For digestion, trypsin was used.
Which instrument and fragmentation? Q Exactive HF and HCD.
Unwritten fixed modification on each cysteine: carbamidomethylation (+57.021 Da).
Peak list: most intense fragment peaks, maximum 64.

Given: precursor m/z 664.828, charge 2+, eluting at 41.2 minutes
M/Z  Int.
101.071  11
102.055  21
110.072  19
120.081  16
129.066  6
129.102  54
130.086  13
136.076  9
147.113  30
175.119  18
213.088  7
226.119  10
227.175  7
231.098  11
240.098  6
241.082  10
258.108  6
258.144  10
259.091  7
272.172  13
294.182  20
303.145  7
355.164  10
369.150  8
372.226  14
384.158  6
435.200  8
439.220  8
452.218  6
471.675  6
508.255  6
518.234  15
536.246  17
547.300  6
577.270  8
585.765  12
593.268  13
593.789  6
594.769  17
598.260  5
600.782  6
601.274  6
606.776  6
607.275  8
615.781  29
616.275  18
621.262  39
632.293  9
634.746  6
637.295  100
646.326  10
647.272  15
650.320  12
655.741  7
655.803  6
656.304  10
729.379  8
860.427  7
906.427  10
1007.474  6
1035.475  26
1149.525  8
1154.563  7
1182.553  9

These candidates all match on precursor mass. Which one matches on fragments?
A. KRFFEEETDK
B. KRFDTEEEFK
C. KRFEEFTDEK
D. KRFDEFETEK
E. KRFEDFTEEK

Answer: B (KRFDTEEEFK). Matches (b and y ions) = 4 for A, 7 for B, 3 for C, 4 for D and 3 for E.

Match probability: 99%
Fragment assignments: y1 147.113, y2 294.182, y9^2 600.782, b4 547.300, b7 906.427, b8 1035.475, b9 1182.553, y1-H2O 129.102, y1-NH3 130.086, a8 1007.474, imm E 102.055, imm F 120.081